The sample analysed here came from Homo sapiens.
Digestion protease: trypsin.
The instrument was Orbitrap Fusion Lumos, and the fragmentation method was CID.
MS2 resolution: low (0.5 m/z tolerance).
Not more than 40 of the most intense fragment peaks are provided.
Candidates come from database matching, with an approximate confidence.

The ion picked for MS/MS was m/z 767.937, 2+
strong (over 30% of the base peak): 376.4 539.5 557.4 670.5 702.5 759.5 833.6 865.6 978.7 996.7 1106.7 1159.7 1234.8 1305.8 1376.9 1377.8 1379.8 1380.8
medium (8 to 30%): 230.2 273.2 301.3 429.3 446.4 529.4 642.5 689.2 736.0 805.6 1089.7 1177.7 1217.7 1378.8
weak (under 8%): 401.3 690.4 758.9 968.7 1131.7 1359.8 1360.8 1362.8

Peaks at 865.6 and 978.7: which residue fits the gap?
With a residue mass of 113.1, leucine or isoleucine (L/I) matches the gap of 113.1.

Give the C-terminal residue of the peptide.
It is lysine (K).

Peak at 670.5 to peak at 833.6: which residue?
Gap: 163.1 | Match: tyrosine (Y) | Residue mass: 163.1

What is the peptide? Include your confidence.
[+229.1629]-AQQLYYYK[+229.1629]
Estimated confidence: 99%

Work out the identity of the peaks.
  376.4 y1
  539.5 y2
  702.5 y3
  865.6 y4
  978.7 y5
  1106.7 y6
  1234.8 y7
  301.3 b1
  429.3 b2
  557.4 b3
  670.5 b4
  833.6 b5
  996.7 b6
  1159.7 b7
  1089.7 y6-NH3
  1217.7 y7-NH3
  273.2 a1
  401.3 a2
  529.4 a3
  642.5 a4
  805.6 a5
  968.7 a6
  1131.7 a7
  758.9 precursor-H2O++

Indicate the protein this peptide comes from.
Rho GTPase-activating protein 25 (ARHGAP25, P42331), residues 72 to 79.

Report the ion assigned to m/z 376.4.
The signal at m/z 376.4 corresponds to y1, namely the last residue (K), charge 1+.

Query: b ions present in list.
b1, b2, b3, b4, b5, b6 and b7.